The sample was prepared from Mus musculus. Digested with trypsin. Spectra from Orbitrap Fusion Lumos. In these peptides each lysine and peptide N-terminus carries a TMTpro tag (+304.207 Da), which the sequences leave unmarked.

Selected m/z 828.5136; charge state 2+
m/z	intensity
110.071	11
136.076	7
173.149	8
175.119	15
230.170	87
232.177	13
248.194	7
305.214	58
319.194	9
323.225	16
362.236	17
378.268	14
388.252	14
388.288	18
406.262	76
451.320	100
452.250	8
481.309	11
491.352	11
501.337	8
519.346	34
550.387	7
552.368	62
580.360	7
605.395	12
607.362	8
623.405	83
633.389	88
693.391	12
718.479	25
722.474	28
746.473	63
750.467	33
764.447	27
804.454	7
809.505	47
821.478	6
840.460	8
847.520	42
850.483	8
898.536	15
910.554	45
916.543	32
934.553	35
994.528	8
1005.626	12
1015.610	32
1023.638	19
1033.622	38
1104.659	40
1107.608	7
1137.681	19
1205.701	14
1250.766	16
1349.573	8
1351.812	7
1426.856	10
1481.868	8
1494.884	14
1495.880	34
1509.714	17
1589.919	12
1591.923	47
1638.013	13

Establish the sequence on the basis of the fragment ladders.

The precursor ion at m/z 828.5136 carries charge 2+, so its neutral mass is 1655.013 Da.

y series, C-terminal end first, starting from the mass of water plus a proton (19.018):
y1 451.320: +432.302 = K(+304.21)
y2 552.368: +101.048 = T
y3 623.405: +71.037 = A
y4 722.474: +99.069 = V
y5 809.505: +87.031 = S
y6 910.554: +101.049 = T
y7 1023.638: +113.084 = L/I
y8 1137.681: +114.043 = N
y9 1250.766: +113.085 = L/I
Interval from the last y ion to the full peptide (MH+): 405.25 = T with the terminal +304.21

The b ladder begins at 1.007 (a proton) and is read from the N-terminus:
b1 406.262: +405.255 = T with the terminal +304.21
b2 519.346: +113.084 = L/I
b3 633.389: +114.043 = N
b4 746.473: +113.084 = L/I
b5 847.520: +101.047 = T
b6 934.553: +87.033 = S
b7 1033.622: +99.069 = V
b8 1104.659: +71.037 = A
b9 1205.701: +101.042 = T
MH+ minus water minus the last b ion: 432.31 = K(+304.21)

Calculated mass 1655.011 Da; matched peptide TLNLTSVATK. Note that the steps do not separate L from I.

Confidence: confident
Fragment assignments:
y1	451.320
b3	633.389
y3	623.405
b1	406.262
b4	746.473
y2	552.368
intact tag	305.214
y5	809.505
y6	910.554
b5	847.520
b8	1104.659
b7	1033.622
b6	934.553
b2	519.346
b6-H2O	916.543
b7-H2O	1015.610
y4	722.474
a4	718.479
y7	1023.638
y8	1137.681
y9	1250.766
b9	1205.701
a1	378.268
y7-H2O	1005.626
a3	605.395
a2	491.352
b2-H2O	501.337